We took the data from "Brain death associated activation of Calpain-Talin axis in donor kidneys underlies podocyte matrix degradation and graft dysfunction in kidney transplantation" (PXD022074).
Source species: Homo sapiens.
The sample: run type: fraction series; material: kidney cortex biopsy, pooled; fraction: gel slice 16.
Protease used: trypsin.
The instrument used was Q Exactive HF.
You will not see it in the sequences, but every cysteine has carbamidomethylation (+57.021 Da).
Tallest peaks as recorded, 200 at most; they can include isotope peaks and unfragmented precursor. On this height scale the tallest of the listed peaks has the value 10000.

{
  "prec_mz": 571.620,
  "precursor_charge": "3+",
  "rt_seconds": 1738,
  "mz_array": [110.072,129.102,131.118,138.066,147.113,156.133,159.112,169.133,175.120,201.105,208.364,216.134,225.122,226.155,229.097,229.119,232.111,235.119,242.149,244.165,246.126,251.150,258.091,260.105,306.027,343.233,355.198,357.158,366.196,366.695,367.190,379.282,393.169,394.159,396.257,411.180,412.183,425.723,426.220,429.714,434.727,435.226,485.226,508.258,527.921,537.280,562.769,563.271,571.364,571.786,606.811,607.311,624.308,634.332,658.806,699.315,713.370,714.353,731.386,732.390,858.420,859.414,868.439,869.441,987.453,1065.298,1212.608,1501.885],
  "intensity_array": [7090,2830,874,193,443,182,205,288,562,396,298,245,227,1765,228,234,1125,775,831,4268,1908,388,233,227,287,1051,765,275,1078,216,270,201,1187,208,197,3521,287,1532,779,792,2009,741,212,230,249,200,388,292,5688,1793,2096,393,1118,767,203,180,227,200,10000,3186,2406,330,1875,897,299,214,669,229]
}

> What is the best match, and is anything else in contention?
{"IQCVPKEPHSFQSR": "90%"}

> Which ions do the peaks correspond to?
ion	m/z
y1	175.120
y4	537.280
y5	624.308
y7	858.420
y7^2	429.714
y8	987.453
y10	1212.608
y10^2	606.811
b2	242.149
y8-H2O^2	485.226
b2-NH3	225.122
internal PKE	355.198
internal CVP	357.158
imm H	110.072
y10^2 iso1	607.311

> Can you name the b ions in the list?
b2.

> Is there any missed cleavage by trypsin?
The sequence shows 1: after K6.